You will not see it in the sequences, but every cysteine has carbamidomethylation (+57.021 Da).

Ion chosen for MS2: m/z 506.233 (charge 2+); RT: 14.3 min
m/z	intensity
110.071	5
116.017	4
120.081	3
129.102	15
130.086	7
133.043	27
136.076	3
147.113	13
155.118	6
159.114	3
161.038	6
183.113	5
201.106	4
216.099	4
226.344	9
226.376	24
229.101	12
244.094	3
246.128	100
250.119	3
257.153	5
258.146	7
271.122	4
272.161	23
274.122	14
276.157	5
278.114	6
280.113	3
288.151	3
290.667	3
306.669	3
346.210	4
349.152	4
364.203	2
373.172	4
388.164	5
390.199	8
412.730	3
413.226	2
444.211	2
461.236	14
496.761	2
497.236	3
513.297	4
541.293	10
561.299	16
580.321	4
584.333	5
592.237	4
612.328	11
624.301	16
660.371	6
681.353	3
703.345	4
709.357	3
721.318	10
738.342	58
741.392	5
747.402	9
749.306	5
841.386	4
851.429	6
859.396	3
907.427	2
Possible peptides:
1) CINYANEK [very high, 99%]
Bonds covered: 7 of 7; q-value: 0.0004; Peptide ends: one end was not made by the enzyme; Residues whose order the peaks leave open: none
Fragment ions:
y1-H2O 129.102
y1-NH3 130.086
a1 133.043
imm(Y) 136.076
y1 147.113
internal NE-CO 216.099
internal NE 244.094
a2 246.128
internal NY-CO 250.119
y2-H2O 258.146
b2 274.122
y2 276.157
internal NY 278.114
internal NYA 349.152
y3-NH3 373.172
b3 388.164
y3 390.199
y4-NH3 444.211
y4 461.236
y5 624.301
y6-NH3 721.318
y6 738.342
y7 851.429

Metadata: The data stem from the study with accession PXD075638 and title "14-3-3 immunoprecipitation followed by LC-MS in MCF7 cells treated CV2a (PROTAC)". Organism(s): Homo sapiens. For digestion, trypsin was used. Recorded with HCD fragmentation (instrument: Orbitrap Exploris 480).